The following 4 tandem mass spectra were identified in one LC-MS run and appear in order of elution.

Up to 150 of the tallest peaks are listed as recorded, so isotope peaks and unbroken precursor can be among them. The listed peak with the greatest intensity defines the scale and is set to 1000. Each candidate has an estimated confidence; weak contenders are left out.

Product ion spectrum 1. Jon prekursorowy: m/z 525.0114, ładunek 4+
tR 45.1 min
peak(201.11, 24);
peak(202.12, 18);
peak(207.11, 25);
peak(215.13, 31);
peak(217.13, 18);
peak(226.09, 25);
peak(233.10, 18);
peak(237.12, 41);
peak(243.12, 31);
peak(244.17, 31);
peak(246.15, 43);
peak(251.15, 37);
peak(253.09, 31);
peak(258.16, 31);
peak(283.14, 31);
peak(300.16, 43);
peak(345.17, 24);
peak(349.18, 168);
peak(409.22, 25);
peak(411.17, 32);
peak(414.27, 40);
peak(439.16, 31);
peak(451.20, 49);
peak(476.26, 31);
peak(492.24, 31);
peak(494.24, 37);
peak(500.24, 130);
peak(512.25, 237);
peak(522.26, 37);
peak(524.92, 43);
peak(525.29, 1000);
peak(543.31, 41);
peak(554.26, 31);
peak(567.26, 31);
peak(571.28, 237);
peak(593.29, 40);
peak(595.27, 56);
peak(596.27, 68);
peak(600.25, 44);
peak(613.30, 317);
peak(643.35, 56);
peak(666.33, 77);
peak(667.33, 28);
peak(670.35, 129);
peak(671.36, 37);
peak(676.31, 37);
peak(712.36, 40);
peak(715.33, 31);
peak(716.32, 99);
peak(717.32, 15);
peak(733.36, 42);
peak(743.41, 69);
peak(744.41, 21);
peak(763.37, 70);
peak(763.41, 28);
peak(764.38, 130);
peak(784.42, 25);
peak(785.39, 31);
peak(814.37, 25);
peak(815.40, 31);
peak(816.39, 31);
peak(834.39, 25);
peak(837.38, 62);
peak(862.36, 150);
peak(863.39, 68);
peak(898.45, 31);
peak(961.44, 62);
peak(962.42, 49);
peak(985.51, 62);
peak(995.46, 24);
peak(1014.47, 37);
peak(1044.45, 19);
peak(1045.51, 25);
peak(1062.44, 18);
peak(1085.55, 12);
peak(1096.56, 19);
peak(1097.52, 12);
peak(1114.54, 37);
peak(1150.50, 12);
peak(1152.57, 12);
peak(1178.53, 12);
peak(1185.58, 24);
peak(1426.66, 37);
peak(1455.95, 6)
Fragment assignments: 716.32 is y6, 815.40 is y7 +V, 985.51 is y9 +GI, 1114.54 is y10 +E, 1185.58 is y11 +A, 593.29 is y11(2+), 500.24 is b4, 571.28 is b5 +A, 670.35 is b6 +V, 1097.52 is y10-NH3, 554.26 is b5-NH3, 717.32 is y6 isotope
Peptide call: DRVEAVNQAEGIVHDTESK
How sure: 0.90
Competing matches: none in contention
PTMs: none | Elemental formula: C86H141N27O34 | Observed mass: 2096.016 Da

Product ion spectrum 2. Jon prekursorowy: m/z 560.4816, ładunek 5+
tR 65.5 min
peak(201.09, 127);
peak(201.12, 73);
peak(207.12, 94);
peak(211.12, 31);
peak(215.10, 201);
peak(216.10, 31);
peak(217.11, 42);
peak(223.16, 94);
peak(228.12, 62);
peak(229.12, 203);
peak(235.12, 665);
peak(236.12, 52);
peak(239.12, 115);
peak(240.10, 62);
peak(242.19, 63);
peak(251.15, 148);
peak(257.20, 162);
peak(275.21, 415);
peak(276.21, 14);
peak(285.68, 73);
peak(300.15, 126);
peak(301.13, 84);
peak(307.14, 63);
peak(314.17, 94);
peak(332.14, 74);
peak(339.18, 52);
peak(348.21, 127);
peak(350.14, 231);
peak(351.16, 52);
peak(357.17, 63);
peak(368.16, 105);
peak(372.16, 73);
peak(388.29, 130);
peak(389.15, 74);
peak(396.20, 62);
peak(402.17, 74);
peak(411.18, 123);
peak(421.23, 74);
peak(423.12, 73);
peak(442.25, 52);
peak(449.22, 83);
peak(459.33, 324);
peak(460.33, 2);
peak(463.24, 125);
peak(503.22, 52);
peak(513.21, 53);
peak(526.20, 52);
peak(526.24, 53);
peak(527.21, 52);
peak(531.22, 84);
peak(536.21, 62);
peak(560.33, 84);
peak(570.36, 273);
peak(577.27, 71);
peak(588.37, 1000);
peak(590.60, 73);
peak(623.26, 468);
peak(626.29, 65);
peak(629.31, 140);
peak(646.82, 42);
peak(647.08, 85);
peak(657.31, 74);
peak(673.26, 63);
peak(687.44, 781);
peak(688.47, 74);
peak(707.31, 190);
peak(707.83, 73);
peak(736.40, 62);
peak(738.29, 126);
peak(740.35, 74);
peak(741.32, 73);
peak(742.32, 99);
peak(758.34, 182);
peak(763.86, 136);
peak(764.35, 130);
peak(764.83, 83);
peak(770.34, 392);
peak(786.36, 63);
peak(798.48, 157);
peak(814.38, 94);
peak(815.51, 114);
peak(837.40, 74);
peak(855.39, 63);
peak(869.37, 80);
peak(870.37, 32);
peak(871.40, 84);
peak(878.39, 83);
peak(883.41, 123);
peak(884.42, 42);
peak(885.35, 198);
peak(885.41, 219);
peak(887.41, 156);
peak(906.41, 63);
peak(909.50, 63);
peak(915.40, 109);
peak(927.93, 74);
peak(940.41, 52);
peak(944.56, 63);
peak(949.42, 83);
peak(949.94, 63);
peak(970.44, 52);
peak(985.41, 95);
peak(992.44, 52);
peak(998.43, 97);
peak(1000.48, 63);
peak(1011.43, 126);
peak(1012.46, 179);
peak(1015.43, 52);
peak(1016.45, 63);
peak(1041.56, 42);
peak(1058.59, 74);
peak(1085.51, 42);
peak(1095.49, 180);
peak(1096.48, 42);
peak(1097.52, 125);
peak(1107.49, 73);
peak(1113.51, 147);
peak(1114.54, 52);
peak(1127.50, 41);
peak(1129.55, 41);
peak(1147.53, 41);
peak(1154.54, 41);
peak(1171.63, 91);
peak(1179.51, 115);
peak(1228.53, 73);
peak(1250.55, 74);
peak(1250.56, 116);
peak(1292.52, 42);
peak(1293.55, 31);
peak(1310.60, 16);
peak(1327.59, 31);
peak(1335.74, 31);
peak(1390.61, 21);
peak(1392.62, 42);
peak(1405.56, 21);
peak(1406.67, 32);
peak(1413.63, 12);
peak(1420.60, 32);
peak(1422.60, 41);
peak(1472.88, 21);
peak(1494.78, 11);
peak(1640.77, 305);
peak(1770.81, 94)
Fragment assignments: 275.21 is y2 +KK, 388.29 is y3 +I, 459.33 is y4 +A, 588.37 is y5 +E, 687.44 is y6 +V, 815.51 is y7 +Q, 944.56 is y8 +E, 1058.59 is y9 +N, 736.40 is y12(2+) +HYL, 215.10 is b2 +VD, 449.22 is b4 +PH, 1097.52 is b9, 1327.59 is b11 +ET, 814.38 is b13(2+) +HY, 927.93 is b15(2+) +LN, 992.44 is b16(2+) +E, 257.20 is y2-H2O, 570.36 is y5-H2O, 285.68 is y5-H2O(2+), 798.48 is y7-NH3, 1041.56 is y9-NH3, 216.10 is b4-H2O(2+), 348.21 is PHL internal, 368.16 is ETH internal, 372.16 is NEQ internal, 411.18 is HLC[Carbamidomethyl] internal, 463.24 is DPHL internal, 531.22 is ETHY internal, 770.34 is PHLC[Carbamidomethyl]DF internal, 276.21 is y2 isotope, 460.33 is y4 isotope
Peptide call: VDPHLC[Carbamidomethyl]DFLETHYLNEQVEAIKK
How sure: 0.99
Competing matches: none in contention
PTMs: carbamidomethylation on C6 | Elemental formula: C125H192N32O39S | Observed mass: 2797.372 Da

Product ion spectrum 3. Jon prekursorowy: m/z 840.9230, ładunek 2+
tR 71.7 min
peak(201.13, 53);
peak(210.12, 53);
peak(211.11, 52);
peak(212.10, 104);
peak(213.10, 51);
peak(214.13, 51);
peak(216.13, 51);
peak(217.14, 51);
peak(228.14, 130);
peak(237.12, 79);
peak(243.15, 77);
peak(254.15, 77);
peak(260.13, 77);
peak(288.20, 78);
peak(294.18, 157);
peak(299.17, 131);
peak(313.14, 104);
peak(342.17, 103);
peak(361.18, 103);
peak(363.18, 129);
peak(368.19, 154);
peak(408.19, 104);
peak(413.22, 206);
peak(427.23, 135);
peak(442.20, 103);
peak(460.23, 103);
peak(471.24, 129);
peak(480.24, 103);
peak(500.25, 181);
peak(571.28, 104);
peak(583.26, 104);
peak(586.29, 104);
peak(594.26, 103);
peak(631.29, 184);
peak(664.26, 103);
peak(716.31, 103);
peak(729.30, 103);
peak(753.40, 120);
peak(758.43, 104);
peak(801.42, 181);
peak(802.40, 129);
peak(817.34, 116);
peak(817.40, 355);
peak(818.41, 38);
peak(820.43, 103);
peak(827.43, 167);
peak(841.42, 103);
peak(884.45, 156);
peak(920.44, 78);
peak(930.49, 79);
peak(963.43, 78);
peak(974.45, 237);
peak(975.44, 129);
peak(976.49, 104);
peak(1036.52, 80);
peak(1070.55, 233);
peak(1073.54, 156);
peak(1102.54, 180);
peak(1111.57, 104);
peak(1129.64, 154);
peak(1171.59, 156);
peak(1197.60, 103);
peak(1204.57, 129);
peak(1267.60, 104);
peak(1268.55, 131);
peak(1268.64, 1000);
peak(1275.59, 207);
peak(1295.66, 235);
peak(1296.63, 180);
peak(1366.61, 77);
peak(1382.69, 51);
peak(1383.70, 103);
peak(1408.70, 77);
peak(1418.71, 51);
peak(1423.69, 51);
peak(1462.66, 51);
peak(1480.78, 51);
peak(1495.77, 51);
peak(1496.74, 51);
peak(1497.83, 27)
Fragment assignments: 294.18 is y2 +FK, 884.45 is y7, 1070.55 is y8 +W, 1171.59 is y9 +T, 586.29 is y9(2+), 1268.64 is y10 +P, 1382.69 is y11 +N, 1495.77 is y12 +L, 299.17 is b3 +ANL, 413.22 is b4 +N, 753.40 is y6-NH3
Peptide call: ANLNPTWNESFIFK
How sure: 0.99
Competing matches: none in contention
PTMs: none | Elemental formula: C79H113N19O22 | Observed mass: 1679.831 Da

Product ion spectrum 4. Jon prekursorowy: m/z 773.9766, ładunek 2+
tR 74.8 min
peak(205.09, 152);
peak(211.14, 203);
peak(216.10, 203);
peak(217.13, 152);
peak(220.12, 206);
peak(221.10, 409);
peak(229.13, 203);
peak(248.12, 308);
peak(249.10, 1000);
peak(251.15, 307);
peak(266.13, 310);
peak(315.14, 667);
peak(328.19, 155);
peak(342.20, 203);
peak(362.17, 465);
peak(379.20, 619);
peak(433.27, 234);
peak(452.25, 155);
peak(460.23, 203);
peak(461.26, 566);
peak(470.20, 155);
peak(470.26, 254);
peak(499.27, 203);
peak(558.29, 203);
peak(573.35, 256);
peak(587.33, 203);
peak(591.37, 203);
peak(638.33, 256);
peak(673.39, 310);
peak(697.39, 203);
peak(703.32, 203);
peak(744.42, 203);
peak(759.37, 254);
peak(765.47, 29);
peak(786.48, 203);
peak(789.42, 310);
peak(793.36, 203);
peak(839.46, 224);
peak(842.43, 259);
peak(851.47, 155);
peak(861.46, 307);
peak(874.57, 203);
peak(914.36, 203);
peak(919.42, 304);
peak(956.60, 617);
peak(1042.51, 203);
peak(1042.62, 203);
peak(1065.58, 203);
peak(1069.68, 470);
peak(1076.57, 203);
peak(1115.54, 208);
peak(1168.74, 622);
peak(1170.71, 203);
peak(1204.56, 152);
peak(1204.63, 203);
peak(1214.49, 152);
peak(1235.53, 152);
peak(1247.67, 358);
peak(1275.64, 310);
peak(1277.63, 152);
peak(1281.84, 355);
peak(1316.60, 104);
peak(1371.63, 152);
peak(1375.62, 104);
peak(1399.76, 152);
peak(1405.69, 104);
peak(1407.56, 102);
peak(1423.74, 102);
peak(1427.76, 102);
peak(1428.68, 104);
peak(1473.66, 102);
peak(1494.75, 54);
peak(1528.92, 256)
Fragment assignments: 786.48 is y6, 956.60 is y8 +GL, 1069.68 is y9 +L, 1168.74 is y10 +V, 1281.84 is y11 +L, 266.13 is b2 +QH, 379.20 is b3 +L, 591.37 is b5 +VL, 248.12 is b2-H2O, 249.10 is b2-NH3, 461.26 is b4-NH3, 573.35 is b5-H2O, 1042.62 is b9-H2O, 765.47 is p-NH3(2+)
Peptide call: QHLVLGLLWQVIK
How sure: 0.90
Competing matches: none in contention
PTMs: none | Elemental formula: C75H123N19O16 | Observed mass: 1545.939 Da

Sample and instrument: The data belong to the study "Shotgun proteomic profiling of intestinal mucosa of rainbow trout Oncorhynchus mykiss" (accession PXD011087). Sample: Oncorhynchus mykiss. The sample: material: posterior intestinal mucosa; treatment: Yersinia ruckeri biotype 2 (A7959-11) bath exposure; time: 3 days post exposure; extract: FASP tryptic digest. Proteolysis was carried out with trypsin. The data come from TripleTOF 5600.